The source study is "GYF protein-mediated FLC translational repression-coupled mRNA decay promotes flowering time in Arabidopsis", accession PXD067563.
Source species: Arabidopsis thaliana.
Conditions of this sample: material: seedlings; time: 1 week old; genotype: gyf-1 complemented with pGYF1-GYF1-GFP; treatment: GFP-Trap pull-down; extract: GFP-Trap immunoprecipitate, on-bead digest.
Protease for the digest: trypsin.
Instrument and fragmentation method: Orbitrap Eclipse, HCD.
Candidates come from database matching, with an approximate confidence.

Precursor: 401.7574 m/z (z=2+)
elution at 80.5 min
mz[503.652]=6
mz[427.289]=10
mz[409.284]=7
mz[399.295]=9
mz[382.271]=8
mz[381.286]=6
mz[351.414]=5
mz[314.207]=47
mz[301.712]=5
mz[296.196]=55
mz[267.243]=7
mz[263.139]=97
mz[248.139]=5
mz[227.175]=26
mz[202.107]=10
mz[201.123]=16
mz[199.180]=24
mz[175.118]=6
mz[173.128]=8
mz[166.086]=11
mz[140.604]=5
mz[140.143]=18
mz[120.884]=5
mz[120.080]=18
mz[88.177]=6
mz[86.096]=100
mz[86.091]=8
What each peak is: Imm-L/I (86.096); y2 (263.139); b3-H2O (296.196); b3 (314.207); b2 (227.175); a2 (199.180); Imm-F (120.080); internal LS (201.123); y1 (166.086); b4 (427.289); a4 (399.295); internal LS-CO (173.128); b4-H2O (409.284)
Interpretation: ILSLLPF
Confidence in the match: very likely
Theoretical neutral mass: 801.5000 Da
Precursor mass error: +0.3 ppm
Bonds covered: 5 of 6
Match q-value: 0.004
Neutral mass: 801.500 Da
Termini: one end was not made by the enzyme
Stretches of unproven order: none